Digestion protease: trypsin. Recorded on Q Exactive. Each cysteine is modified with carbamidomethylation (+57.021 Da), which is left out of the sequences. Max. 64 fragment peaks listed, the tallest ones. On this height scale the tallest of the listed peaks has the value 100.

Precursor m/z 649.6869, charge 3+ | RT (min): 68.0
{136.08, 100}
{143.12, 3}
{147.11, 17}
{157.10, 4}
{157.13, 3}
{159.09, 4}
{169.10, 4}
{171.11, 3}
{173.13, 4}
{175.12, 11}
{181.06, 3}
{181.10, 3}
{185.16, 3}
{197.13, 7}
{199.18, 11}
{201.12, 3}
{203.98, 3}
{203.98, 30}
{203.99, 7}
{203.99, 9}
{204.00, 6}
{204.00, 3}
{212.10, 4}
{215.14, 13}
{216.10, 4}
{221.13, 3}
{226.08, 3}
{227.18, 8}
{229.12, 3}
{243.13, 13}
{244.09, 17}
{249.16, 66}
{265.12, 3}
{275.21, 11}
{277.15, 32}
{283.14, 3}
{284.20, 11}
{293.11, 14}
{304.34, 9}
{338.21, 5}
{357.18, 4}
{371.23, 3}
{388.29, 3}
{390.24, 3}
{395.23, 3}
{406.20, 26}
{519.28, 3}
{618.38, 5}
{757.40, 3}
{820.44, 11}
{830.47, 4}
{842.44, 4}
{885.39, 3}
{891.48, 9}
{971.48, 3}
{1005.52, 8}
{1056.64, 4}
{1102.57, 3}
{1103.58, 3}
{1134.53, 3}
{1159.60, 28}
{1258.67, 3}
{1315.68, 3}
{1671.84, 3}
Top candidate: LYEILGVGPNASDTEIKK - 99%
PTMs: none
Calculated mass: 1946.0361 Da
Error: +1.4 ppm
Intensity explained: 70%
Backbone bonds with an ion: 14 of 17
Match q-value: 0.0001
Measured neutral mass: 1946.039 Da
Peak assignments: immonium Y = 136.08, int. LG-28 = 143.12, y1 = 147.11, int. GV = 157.10, int. LG = 171.11, int. IL-28 = 199.18, int. PN = 212.10, int. EI-28 = 215.14, int. IL = 227.18, int. EI = 243.13, a2 = 249.16, int. YE-28 = 265.12, y2 = 275.21, b2 = 277.15, int. PNA = 283.14, int. ILG = 284.20, int. YE = 293.11, int. EIK = 371.23, y3 = 388.29, b3 = 406.20, b4 = 519.28, y5 = 618.38, y7 = 820.44, y8 = 891.48, y9 = 1005.52, y10 = 1102.57, y10 M+1 = 1103.58, y11 = 1159.60, y12 = 1258.67, y13 = 1315.68